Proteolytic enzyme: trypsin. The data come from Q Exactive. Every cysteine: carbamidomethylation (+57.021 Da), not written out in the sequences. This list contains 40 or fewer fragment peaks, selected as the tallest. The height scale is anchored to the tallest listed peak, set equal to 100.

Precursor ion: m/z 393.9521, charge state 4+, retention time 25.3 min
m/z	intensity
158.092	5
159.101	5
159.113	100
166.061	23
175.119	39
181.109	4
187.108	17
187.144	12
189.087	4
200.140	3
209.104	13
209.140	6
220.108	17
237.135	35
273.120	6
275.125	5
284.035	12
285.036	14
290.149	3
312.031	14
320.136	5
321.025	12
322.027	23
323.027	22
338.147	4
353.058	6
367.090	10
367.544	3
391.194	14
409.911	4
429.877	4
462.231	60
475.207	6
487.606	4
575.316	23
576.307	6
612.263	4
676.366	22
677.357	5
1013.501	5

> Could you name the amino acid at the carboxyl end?
R, that is, arginine.

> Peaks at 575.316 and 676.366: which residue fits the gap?
Gap: 101.050 | Match: threonine (T) | Residue mass: 101.048

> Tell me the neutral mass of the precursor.
The expression (m/z − 1.00728) × 4 evaluates to 1571.779 Da.

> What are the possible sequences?
* SVVHHAEHTLATDR	99%

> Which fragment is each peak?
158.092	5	y1-NH3
159.101	5	n/a
159.113	100	a2
166.061	23	n/a
175.119	39	y1
181.109	4	int HA-CO
187.108	17	b2
187.144	12	n/a
189.087	4	n/a
200.140	3	n/a
209.104	13	int HA
209.140	6	int VH-CO
220.108	17	n/a
237.135	35	int VH
273.120	6	y2-NH3
275.125	5	int HH
284.035	12	n/a
285.036	14	n/a
290.149	3	y2
312.031	14	n/a
320.136	5	int HAE-H2O
321.025	12	n/a
322.027	23	n/a
323.027	22	n/a
338.147	4	int HAE
353.058	6	n/a
367.090	10	n/a
367.544	3	n/a
391.194	14	y3
409.911	4	n/a
429.877	4	y11^3+
462.231	60	y4
475.207	6	int HHAE
487.606	4	n/a
575.316	23	y5
576.307	6	n/a
612.263	4	n/a
676.366	22	y6
677.357	5	n/a
1013.501	5	y9

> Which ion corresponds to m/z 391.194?
Peak at m/z 391.194, assigned y3: the last 3 residues (TDR), charge 1+.

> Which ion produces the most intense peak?
The peak at m/z 159.113 is assigned to a2, which represents the first 2 residues (SV), charge 1+, minus CO.